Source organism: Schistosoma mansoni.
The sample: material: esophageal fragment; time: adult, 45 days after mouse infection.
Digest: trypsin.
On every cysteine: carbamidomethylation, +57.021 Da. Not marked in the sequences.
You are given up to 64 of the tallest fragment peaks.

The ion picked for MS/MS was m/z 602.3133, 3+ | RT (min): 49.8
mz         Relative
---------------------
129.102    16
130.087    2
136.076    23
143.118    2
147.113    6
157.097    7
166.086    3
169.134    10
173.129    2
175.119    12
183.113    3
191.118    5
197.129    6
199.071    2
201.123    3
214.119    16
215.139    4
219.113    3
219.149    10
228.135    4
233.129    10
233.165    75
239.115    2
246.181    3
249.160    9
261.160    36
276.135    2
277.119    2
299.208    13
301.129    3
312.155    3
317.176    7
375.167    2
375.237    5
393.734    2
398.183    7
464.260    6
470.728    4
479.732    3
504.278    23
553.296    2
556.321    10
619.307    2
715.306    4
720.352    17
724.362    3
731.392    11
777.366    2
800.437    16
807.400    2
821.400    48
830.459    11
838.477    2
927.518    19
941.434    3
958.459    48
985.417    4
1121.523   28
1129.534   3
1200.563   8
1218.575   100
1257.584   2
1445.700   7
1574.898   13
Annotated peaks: 175.119 y1 +R, 375.237 y3 +SL, 504.278 y4 +E, 619.307 y5 +D, 720.352 y6 +T, 821.400 y7 +T, 958.459 y8 +H, 479.732 y8^2, 1121.523 y9 +Y, 1218.575 y10 +P, 1445.700 y13 +GGL, 261.160 b2 +IF, 941.434 y8-NH3, 470.728 y8-H2O^2, 1200.563 y10-H2O, 233.165 a2, 129.102 int VG-CO, 157.097 int VG, 173.129 int SL-CO, 183.113 int SL-H2O, 201.123 int SL, 214.119 int VGG, 228.135 int GGL, 239.115 int HT, 301.129 int YH, 398.183 int PYH, 715.306 int PYHTTD, 136.076 immonium Y
Likeliest peptide: IFVGGLPYHTTDESLR (very strong)
Monoisotopic mass: 1803.9155 Da
Precursor mass error: +1.4 ppm
Explained intensity: 71%
Backbone bonds with an ion: 11 of 15
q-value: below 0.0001
Precursor neutral mass: 1803.918 Da
Residues the ladder does not order: I1-F2, G4-L6, S14-L15